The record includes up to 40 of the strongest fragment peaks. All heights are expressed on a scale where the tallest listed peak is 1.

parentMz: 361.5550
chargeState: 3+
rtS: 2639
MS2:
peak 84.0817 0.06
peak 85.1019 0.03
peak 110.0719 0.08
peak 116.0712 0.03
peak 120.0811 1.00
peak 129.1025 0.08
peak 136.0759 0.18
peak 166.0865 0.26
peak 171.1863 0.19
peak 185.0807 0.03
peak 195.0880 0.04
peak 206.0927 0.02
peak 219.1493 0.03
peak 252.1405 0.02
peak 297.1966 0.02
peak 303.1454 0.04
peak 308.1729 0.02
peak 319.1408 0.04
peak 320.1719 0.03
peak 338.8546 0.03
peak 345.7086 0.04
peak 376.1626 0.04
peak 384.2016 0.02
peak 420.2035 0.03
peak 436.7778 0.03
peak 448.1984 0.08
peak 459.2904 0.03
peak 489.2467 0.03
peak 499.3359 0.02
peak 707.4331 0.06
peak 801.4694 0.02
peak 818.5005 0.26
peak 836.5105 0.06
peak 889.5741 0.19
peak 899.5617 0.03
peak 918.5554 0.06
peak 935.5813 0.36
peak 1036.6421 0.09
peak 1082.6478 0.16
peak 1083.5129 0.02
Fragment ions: y1+ +F 166.0865, b2+ +YR 320.1719, b5++ +LTR 345.7086, b6+ +K 818.5005, b7++ +V 459.2904, b2-NH3+ 303.1454, b6-NH3+ 801.4694, b7-H2O+ 899.5617, precursor+ 1082.6478, internal-LTRK 499.3359, K-NH3 immonium 84.0817, F immonium 120.0811, Y immonium 136.0759
Call: YRLTRKVF
Confidence: 99%
Modifications: none | Elemental formula: C51H83N15O11 | Mass error: +3.2 ppm | Share of listed intensity explained: 55% | Protein match: Microsomal glutathione S-transferase 1 (MGST1, P10620) | Position in protein: 37-44 | Measured neutral mass: 1081.643 Da

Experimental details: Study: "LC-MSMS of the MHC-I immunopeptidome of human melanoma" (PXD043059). Species: Homo sapiens. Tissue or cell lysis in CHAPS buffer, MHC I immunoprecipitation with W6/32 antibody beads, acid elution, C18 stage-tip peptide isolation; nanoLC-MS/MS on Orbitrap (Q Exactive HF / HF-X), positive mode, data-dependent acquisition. The sample: extract: MHC class I immunoprecipitated peptides. The experiment did not involve protease digestion of the sample.